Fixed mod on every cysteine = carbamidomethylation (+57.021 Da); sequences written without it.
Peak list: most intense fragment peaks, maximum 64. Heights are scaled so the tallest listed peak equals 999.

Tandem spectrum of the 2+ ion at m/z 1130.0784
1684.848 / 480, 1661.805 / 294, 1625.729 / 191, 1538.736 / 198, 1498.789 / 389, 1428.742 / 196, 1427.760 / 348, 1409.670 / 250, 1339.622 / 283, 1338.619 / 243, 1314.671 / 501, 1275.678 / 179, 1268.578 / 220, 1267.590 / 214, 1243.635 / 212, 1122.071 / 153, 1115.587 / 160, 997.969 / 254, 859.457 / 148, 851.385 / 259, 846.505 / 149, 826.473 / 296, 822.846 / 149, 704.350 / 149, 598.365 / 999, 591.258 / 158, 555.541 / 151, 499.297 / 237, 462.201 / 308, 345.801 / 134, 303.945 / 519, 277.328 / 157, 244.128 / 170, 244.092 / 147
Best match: AFNELGEALAECKLDVRVPQ - 0.99
Chemical formula: C98H159N27O32S
Mass error: +2.5 ppm
Intensity explained: 49%
Bonds covered: 10 of 19
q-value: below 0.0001
Protein: Myosin-binding protein C, fast-type (Mybpc2, Q5XKE0)
Observed mass: 2258.142 Da
Order not shown by the fragments: A1-E4, G6-E7, E11-K13, L14-D15, R17-V18, P19-Q20
Peak annotations:
int. NE	244.09
y2	244.13
b4	462.20
y4	499.30
y5	598.37
y7	826.47
y10	1243.64
y11	1314.67
y12	1427.76
y13	1498.79
b15	1661.81
y15	1684.85

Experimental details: The specimen is from Mus musculus. Enzymatic digestion was performed using trypsin. Fragmentation: HCD; instrument: Q Exactive HF.